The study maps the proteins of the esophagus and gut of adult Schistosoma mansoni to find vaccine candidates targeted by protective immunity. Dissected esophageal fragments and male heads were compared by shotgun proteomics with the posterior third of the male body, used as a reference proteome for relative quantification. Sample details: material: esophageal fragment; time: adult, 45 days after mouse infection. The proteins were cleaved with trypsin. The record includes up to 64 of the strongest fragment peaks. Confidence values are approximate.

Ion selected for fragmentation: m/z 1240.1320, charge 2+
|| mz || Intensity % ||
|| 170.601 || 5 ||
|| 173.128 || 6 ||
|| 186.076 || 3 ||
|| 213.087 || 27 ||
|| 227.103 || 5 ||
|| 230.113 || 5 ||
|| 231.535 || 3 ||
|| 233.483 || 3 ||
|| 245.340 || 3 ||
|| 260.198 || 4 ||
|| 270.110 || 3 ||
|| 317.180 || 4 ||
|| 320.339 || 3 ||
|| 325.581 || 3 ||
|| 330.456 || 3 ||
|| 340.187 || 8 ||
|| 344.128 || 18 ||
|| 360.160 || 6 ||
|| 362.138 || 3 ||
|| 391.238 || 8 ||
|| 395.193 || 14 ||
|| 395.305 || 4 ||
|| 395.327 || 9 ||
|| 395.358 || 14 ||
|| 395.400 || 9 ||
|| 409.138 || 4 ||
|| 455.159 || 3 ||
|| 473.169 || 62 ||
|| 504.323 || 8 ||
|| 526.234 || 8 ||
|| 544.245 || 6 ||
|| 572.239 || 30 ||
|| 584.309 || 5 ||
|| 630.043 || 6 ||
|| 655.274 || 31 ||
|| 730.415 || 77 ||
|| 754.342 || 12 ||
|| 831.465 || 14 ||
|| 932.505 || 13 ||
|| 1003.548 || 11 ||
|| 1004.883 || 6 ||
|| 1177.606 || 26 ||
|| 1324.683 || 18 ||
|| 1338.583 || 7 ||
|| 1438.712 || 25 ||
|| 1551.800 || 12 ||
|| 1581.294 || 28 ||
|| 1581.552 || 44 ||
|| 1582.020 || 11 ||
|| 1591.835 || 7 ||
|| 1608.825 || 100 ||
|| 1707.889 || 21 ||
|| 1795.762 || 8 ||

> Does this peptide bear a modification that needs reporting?
No, none to report.

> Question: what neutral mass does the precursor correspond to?
Evaluating 2 × (m/z − 1.00728) gives 2478.249 Da.

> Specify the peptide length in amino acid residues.
A total of 23 residues.

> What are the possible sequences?
1) SLPDMEVVGLNFSSATTPELMLK, 99%

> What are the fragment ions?
m/z 173.128: a2
m/z 213.087: PD internal
m/z 227.103: PE internal
m/z 260.198: y2
m/z 340.187: PEL internal
m/z 344.128: PDM internal
m/z 360.160: MEV internal
m/z 391.238: y3
m/z 395.193: b4-H2O
m/z 473.169: PDME internal
m/z 504.323: y4
m/z 526.234: b5-H2O
m/z 544.245: b5
m/z 572.239: PDMEV internal
m/z 584.309: PELML internal
m/z 655.274: b6-H2O
m/z 730.415: y6
m/z 754.342: b7-H2O
m/z 831.465: y7
m/z 932.505: y8
m/z 1003.548: y9
m/z 1177.606: y11
m/z 1324.683: y12
m/z 1438.712: y13
m/z 1551.800: y14
m/z 1591.835: y15-NH3
m/z 1608.825: y15
m/z 1707.889: y16

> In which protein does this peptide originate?
Dynein heavy chain, cytoplasmic (A0A3Q0KQP0), residues 2683 to 2705 (not unique: other genes encoding it, 3).

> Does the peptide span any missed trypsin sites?
Zero.

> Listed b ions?
b5.